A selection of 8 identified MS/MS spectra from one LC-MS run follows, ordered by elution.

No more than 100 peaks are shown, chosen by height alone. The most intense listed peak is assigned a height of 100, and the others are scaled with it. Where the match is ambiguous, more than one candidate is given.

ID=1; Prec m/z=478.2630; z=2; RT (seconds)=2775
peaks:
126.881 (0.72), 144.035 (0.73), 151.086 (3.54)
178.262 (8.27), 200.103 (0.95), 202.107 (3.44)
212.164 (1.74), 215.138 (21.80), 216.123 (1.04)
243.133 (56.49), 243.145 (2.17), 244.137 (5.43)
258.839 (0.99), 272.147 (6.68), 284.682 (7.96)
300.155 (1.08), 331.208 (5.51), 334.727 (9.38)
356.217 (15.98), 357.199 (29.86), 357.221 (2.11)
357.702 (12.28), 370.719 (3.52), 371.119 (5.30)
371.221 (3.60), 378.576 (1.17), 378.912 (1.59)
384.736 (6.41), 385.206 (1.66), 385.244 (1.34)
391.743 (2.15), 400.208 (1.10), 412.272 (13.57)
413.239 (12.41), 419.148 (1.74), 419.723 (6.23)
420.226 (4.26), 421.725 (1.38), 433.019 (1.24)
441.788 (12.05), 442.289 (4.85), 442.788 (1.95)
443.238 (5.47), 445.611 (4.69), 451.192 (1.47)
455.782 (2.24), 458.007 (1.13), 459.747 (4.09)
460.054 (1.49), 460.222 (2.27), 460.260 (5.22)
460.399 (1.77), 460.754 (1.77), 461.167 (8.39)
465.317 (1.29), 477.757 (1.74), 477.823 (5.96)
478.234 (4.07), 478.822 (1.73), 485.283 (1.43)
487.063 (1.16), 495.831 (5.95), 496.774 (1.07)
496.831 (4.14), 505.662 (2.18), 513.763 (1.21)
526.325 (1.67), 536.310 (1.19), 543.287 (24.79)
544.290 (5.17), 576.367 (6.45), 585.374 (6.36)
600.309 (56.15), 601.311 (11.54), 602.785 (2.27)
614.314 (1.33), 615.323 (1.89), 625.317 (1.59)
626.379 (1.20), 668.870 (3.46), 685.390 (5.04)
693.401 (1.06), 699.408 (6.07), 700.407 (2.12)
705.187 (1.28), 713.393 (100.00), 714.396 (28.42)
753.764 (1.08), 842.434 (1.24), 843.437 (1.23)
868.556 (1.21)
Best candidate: IEIGPDGRV
Posterior probability: 99%
Other possibilities: none
PTMs: none
Backbone bonds with an ion: 6 of 8
Precursor neutral mass: 954.511 Da
Order taken from the database: P5-D6, G7-R8
Peaks accounted for: y7 (713.39), b2 (243.13), y6 (600.31), y7(2+) (357.20), y7 M+1 (714.40), y5 (543.29), a2 (215.14), b3 (356.22), b4 (413.24), y7(2+) M+1 (357.70), y6 M+1 (601.31), y5(2+) (272.15), b8(2+) (419.72), y3 (331.21), b2 M+1 (244.14), y5 M+1 (544.29), b8(2+) M+1 (420.23), b3 M+1 (357.22), b6 (625.32), y8(2+) (421.73), a4 (385.24), y8 (842.43), y8 M+1 (843.44), int EIG (300.16)

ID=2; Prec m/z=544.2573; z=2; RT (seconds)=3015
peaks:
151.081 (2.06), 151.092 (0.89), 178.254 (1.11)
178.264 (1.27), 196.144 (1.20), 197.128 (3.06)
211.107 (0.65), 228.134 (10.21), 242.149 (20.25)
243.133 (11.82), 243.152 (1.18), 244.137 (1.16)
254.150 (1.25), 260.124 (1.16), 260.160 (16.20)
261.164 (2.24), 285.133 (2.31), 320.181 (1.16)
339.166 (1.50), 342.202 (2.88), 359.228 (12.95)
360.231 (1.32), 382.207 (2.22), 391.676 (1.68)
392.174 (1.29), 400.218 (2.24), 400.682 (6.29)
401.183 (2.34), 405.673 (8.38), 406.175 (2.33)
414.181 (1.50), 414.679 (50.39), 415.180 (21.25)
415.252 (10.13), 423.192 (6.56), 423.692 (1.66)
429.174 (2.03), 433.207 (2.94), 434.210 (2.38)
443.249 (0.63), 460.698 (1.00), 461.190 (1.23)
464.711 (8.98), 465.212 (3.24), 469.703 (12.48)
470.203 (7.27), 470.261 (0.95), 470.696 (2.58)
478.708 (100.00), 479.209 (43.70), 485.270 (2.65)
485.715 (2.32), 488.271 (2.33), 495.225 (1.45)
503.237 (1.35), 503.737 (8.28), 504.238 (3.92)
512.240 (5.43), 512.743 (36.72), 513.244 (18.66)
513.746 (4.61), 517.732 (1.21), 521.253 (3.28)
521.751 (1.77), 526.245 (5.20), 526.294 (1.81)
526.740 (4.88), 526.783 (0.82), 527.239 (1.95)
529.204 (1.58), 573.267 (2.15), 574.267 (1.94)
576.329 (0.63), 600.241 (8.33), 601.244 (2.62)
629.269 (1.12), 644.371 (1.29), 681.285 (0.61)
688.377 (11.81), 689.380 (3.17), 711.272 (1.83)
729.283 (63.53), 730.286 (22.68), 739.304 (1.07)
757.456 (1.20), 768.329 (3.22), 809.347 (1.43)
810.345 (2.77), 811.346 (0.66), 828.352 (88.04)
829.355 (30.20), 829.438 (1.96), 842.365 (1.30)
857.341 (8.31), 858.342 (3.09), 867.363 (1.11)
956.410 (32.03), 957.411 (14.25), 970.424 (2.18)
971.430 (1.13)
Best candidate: FHEDAEVQL
Posterior probability: 99%
Other possibilities: none
PTMs: none
Backbone bonds with an ion: 7 of 8
Precursor neutral mass: 1086.500 Da
Order taken from the database: F1-H2
Peaks accounted for: b8(2+) (478.71), b7 (828.35), b6 (729.28), b7(2+) (414.68), b8(2+) M+1 (479.21), b8 (956.41), b7 M+1 (829.36), b6 M+1 (730.29), int DAEV (415.18), y2-18 (242.15), y2 (260.16), b8 M+1 (957.41), y3 (359.23), b8-18(2+) (469.70), y2-17 (243.13), int VQ (228.13), b7-18(2+) (405.67), b5 (600.24), b8-18(2+) M+1 (470.20), y3-17 (342.20), b7-18 (810.35), b5 M+1 (601.24), b7-18(2+) M+1 (406.18), y4 (488.27), b2 (285.13), y2 M+1 (261.16), b6-18 (711.27), b4 (529.20), b3 (414.18), y3 M+1 (360.23), y2-18 M+1 (243.15), y2-17 M+1 (244.14), y4-18 (470.26), b7-18 M+1 (811.35)

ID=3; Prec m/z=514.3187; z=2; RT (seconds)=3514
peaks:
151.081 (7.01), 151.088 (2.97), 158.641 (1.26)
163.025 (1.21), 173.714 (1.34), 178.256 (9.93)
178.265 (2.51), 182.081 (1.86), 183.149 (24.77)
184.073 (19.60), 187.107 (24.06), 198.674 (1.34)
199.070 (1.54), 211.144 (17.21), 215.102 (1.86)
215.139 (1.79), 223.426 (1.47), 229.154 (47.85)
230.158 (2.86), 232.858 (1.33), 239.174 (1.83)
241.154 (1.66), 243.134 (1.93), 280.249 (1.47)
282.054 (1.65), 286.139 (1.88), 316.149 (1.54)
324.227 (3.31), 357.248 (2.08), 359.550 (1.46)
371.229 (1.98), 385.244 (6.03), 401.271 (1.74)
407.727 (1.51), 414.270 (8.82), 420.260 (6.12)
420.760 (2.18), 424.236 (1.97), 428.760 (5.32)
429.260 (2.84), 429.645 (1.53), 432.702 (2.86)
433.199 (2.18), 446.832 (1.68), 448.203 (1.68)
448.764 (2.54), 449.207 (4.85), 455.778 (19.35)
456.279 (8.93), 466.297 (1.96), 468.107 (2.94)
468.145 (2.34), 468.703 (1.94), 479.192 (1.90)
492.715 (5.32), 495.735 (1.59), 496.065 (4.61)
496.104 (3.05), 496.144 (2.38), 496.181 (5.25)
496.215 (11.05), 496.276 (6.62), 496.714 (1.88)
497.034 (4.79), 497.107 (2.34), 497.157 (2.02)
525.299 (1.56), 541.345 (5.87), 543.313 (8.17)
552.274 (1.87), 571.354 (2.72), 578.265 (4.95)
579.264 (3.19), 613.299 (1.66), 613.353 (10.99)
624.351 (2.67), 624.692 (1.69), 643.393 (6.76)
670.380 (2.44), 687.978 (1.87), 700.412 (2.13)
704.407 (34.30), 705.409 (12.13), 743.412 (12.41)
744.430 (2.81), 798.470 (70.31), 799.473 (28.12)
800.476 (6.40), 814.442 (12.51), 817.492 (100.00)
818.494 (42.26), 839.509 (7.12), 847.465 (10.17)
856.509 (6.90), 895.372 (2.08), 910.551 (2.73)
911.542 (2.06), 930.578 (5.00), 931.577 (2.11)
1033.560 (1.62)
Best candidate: PILYRPVAV
Posterior probability: 99%
Other possibilities: none
PTMs: none
Backbone bonds with an ion: 7 of 8
Precursor neutral mass: 1026.623 Da
Order taken from the database: P6-V7
Peaks accounted for: y7 (817.49), y7 M+1 (818.49), y6 (704.41), a2 (183.15), b8(2+) (455.78), b2 (211.14), y6 M+1 (705.41), b8(2+) M+1 (456.28), b7 (839.51), b5 (643.39), b7(2+) (420.26), y4 (385.24), y5 (541.35), y8 (930.58), b3 (324.23), b8 (910.55), b7(2+) M+1 (420.76), y8 M+1 (931.58)
Probable second peptide in the scan: DVAPTHILY [z=2] - y1 (182.08), b2 (215.10), b3 (286.14), y6 (743.41), y7 (814.44), b8 (847.47)

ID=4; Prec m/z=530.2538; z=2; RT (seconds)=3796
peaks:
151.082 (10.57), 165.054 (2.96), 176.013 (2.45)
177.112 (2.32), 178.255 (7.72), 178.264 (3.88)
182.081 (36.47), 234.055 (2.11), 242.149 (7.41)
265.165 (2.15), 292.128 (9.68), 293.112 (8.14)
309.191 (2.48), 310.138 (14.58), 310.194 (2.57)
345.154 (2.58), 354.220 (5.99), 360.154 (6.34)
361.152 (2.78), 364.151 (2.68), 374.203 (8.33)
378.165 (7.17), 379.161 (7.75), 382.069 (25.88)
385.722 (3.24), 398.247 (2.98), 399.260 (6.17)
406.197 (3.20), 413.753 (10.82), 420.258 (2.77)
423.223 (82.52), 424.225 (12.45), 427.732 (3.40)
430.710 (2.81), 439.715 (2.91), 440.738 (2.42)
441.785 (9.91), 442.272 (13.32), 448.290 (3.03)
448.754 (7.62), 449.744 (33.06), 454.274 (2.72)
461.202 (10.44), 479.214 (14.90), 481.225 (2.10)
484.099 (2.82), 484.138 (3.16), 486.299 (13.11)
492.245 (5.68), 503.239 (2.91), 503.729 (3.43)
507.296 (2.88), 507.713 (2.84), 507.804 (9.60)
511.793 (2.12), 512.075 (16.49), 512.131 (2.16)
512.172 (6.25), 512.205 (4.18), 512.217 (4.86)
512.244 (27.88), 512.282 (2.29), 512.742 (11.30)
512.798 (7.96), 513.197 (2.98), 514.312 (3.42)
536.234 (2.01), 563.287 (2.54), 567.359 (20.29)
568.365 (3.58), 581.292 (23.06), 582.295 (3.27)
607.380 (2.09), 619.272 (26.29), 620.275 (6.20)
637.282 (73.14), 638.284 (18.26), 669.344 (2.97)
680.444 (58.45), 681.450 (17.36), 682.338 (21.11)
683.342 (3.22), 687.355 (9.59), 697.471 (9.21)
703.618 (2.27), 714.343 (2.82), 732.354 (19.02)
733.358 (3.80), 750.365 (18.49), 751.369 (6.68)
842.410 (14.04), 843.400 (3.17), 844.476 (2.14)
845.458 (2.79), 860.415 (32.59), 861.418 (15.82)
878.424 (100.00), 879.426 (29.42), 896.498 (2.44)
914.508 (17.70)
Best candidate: ETFTGTLQY
Posterior probability: 99%
Other possibilities: none
PTMs: none
Backbone bonds with an ion: 6 of 8
Precursor neutral mass: 1058.493 Da
Order taken from the database: E1-F3
Peaks accounted for: b8 (878.42), y3 (423.22), b6 (637.28), y1 (182.08), b8-18 (860.42), b8 M+1 (879.43), b6-18 (619.27), y5 (581.29), y6 (682.34), b7-18 (732.35), b7 (750.37), b6 M+1 (638.28), b8-18 M+1 (861.42), b4 (479.21), y2 (310.14), y3 M+1 (424.23), b4-18 (461.20), y2-18 (292.13), y2-17 (293.11), int LQ (242.15), b3 (378.17), b7 M+1 (751.37), b3-18 (360.15), b6-18 M+1 (620.28), b7-18 M+1 (733.36), y5 M+1 (582.30), y6 M+1 (683.34), y3-17 (406.20), b5 (536.23)

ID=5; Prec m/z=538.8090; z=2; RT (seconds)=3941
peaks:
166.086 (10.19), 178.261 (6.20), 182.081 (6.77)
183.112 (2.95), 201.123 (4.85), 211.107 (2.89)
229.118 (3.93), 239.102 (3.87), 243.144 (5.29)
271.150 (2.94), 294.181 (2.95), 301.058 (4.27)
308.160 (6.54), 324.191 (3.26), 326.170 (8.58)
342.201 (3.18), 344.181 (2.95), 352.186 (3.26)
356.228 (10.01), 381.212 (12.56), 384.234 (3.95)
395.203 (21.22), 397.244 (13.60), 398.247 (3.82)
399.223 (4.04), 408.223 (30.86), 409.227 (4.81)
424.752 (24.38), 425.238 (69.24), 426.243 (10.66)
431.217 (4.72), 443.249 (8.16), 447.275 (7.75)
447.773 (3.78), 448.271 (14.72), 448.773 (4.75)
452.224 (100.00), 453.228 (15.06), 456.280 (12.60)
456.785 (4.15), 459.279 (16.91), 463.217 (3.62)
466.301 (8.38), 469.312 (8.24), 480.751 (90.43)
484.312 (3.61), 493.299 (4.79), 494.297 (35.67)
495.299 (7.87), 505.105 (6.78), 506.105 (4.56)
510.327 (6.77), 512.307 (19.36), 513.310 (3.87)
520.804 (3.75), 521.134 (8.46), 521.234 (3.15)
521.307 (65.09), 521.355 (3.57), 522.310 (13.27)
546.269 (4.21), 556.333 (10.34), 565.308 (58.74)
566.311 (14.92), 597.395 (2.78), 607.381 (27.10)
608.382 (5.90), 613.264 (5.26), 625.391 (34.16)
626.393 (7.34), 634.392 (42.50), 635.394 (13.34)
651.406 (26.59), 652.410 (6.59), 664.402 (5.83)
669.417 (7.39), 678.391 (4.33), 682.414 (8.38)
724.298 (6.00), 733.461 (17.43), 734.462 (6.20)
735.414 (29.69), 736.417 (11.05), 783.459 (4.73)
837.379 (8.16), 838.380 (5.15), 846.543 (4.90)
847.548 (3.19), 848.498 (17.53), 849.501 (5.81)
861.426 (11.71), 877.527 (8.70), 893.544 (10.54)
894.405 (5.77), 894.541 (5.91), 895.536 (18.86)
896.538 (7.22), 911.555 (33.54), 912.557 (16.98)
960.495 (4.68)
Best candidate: EVIGLLGGRY
Posterior probability: 99%
Other possibilities: none
PTMs: none
Backbone bonds with an ion: 7 of 9
Precursor neutral mass: 1075.603 Da
Order taken from the database: E1-V2, G8-R9
Peaks accounted for: y4 (452.22), y5 (565.31), b5-18 (494.30), b6 (625.39), y7 (735.41), b6-18 (607.38), y8(2+) (424.75), y3 (395.20), b5 (512.31), b9 (895.54), y8 (848.50), y4 M+1 (453.23), y5 M+1 (566.31), b9(2+) (448.27), b4-18 (381.21), y7 M+1 (736.42), b9-18 (877.53), b7 (682.41), b5-18 M+1 (495.30), b6 M+1 (626.39), b9 M+1 (896.54), y1 (182.08), b6-18 M+1 (608.38), b7-18 (664.40), y8 M+1 (849.50), a2 (201.12), b9(2+) M+1 (448.77), y6 (678.39), b4 (399.22), int LGGR (384.23), b2 (229.12), b5 M+1 (513.31), a5 (484.31), b3-18 (324.19), b3 (342.20), int GGR (271.15), b2-18 (211.11), a6 (597.40)
Probable second peptide in the scan: ETIVIINKF [z=2] - y1 (166.09), y2 (294.18), b3 (344.18), y3 (408.22), b4 (443.25), y4 (521.31), b5 (556.33), y5 (634.39), b6 (669.42), y6 (733.46), b7 (783.46), y7 (846.54), b8 (911.56)

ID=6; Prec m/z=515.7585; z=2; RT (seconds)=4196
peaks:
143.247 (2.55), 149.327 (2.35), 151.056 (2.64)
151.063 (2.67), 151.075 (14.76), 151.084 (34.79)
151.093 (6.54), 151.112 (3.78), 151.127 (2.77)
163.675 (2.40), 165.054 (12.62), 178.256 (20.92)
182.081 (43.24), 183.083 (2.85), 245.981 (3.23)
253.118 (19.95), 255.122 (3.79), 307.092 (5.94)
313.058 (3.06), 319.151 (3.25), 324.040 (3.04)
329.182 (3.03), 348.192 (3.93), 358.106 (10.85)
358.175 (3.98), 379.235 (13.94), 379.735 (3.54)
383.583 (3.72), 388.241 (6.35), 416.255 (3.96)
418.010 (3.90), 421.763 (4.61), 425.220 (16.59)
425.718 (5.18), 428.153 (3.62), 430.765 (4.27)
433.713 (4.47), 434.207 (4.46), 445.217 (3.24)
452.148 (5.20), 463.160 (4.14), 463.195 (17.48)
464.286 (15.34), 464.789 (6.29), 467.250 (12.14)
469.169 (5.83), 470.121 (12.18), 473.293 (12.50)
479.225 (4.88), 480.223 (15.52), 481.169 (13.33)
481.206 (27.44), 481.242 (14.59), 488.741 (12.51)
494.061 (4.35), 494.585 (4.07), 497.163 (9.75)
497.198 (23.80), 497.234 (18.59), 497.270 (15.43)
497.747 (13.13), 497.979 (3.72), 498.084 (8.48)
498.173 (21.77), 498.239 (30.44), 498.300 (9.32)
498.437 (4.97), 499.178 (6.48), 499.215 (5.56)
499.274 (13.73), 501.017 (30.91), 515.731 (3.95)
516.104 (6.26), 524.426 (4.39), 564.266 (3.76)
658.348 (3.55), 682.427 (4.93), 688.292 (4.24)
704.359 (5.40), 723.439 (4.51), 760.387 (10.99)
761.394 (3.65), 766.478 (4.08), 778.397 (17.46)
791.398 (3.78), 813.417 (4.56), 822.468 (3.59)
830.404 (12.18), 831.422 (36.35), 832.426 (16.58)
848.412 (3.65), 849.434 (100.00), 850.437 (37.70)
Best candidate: EVFSTTLAY
Posterior probability: 85%
Other possibilities: something unlisted, probability 15%
PTMs: none
Backbone bonds with an ion: 3 of 8
Precursor neutral mass: 1029.502 Da
Order taken from the database: E1-T5, T6-L7
Peaks accounted for: b8 (849.43), y1 (182.08), b8 M+1 (850.44), b8-18 (831.42), y2 (253.12), b7 (778.40), b8-18 M+1 (832.43), y4 (467.25), b7-18 (760.39), b3-18 (358.18), a3 (348.19), b5 (564.27), b7-18 M+1 (761.39), y1 M+1 (183.08)

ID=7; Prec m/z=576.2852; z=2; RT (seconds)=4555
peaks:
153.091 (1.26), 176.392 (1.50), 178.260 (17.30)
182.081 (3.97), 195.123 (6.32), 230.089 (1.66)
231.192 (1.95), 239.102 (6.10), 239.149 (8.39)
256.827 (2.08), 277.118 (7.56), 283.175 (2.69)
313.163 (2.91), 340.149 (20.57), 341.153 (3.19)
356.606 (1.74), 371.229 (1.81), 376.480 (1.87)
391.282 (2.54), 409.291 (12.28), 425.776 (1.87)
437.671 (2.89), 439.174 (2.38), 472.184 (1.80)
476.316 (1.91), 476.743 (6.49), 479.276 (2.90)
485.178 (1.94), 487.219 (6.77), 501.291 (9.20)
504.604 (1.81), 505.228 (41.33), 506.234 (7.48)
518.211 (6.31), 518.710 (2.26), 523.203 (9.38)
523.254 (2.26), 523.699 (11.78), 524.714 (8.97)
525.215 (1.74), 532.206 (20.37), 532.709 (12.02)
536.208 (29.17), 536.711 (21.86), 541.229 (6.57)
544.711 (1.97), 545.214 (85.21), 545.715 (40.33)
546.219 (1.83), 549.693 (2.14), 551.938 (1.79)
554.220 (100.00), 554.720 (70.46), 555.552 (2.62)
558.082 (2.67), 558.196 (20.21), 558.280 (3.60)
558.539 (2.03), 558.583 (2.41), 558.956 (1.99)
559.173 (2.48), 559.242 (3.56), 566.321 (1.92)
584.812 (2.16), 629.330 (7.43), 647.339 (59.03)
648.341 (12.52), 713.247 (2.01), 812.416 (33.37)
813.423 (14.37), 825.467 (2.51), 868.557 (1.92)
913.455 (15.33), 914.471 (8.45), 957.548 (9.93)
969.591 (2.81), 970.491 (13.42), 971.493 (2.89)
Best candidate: EVFEPPLTGY
Posterior probability: 90%
Other possibilities: none
PTMs: none
Backbone bonds with an ion: 4 of 9
Precursor neutral mass: 1150.556 Da
Order taken from the database: E1-E4, P5-L7
Peaks accounted for: y6 (647.34), b4 (505.23), b7 (812.42), y3 (340.15), b8 (913.46), b7 M+1 (813.42), b9 (970.49), y6 M+1 (648.34), b4 M+1 (506.23), y6-18 (629.33), b4-18 (487.22), y2 (239.10), y1 (182.08), y3 M+1 (341.15), b9 M+1 (971.49)

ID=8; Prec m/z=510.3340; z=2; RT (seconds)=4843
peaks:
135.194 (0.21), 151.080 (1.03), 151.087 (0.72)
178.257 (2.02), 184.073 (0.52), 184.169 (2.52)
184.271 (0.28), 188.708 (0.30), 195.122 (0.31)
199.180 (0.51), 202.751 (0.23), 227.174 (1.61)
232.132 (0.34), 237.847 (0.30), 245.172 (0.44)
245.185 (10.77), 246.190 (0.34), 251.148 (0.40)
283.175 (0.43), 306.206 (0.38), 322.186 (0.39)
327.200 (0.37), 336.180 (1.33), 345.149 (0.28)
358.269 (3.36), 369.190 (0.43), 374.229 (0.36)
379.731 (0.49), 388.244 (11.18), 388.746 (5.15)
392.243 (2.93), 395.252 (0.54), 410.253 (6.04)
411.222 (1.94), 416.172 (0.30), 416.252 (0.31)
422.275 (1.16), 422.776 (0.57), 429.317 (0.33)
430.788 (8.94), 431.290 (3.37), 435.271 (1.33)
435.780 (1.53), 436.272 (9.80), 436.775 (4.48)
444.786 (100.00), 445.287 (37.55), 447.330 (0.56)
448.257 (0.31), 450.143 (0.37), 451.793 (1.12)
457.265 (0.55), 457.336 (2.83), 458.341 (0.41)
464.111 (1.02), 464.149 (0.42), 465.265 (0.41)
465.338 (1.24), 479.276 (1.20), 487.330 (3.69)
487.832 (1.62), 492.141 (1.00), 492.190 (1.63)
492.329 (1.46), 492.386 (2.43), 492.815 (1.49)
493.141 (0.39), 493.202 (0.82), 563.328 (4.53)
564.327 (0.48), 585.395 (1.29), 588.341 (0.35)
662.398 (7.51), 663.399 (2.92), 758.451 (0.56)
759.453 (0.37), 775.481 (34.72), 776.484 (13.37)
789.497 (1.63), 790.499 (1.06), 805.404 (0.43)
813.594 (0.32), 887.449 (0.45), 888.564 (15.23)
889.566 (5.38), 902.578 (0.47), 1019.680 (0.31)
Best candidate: LHALQVLLL
Posterior probability: 99%
Other possibilities: none
PTMs: none
Backbone bonds with an ion: 7 of 8
Precursor neutral mass: 1018.653 Da
Order taken from the database: L1-H2
Peaks accounted for: b8(2+) (444.79), b8(2+) M+1 (445.29), b7 (775.48), b8 (888.56), b7 M+1 (776.48), b7(2+) (388.24), y2 (245.19), b8-17(2+) (436.27), b6 (662.40), b8 M+1 (889.57), b7(2+) M+1 (388.75), b5 (563.33), b8-17(2+) M+1 (436.78), y3 (358.27), b6 M+1 (663.40), y4 (457.34), y2-18 (227.17), b8-18(2+) (435.78), b4 (435.27), y5 (585.40), b7-17 (758.45), b7-17(2+) (379.73), b5 M+1 (564.33), y4 M+1 (458.34), b2 (251.15), b3 (322.19), b7-17 M+1 (759.45), y2 M+1 (246.19)

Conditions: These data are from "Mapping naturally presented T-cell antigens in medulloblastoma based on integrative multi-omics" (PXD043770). Sample origin: Homo sapiens. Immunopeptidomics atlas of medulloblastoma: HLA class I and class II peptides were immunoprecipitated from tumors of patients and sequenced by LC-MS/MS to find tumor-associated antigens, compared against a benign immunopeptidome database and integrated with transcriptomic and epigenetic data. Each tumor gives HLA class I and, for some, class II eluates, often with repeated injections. Conditions of this sample: material: brain tumor tissue; clinical group: medulloblastoma; extract: HLA class I immunoprecipitation (W6/32). The peptides under study were measured in the absence of a protease digestion step. Tandem mass spectra were obtained on Orbitrap Fusion Lumos by means of CID fragmentation.